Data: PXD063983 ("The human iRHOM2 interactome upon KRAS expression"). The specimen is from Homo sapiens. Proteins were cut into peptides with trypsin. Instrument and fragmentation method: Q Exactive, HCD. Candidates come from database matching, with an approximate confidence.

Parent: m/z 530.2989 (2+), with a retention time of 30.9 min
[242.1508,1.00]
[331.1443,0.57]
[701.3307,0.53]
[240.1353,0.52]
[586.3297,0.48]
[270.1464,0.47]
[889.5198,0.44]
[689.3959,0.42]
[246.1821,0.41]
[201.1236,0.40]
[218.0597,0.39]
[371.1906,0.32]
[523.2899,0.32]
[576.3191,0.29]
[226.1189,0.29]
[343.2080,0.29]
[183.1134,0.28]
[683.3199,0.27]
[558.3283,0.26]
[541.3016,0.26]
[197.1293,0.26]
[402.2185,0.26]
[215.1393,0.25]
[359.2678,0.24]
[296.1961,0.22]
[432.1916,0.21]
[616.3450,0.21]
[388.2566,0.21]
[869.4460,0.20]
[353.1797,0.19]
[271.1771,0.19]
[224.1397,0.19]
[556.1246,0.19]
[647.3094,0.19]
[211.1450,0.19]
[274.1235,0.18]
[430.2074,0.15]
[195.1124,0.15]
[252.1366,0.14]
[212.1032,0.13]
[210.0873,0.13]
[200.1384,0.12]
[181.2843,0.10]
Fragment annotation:
m/z 242.1508: b2
m/z 331.1443: internal-LC[Carbamidomethyl]G
m/z 701.3307: b6
m/z 689.3959: y6
m/z 371.1906: b3
m/z 576.3191: y5
m/z 683.3199: b6-H2O
m/z 359.2678: y3
m/z 353.1797: b3-H2O
m/z 224.1397: b2-H2O
Peptide call: [Carbamidomethyl]-LAELC[Carbamidomethyl]GVLK, 0.35
Precursor neutral mass: 1058.583 Da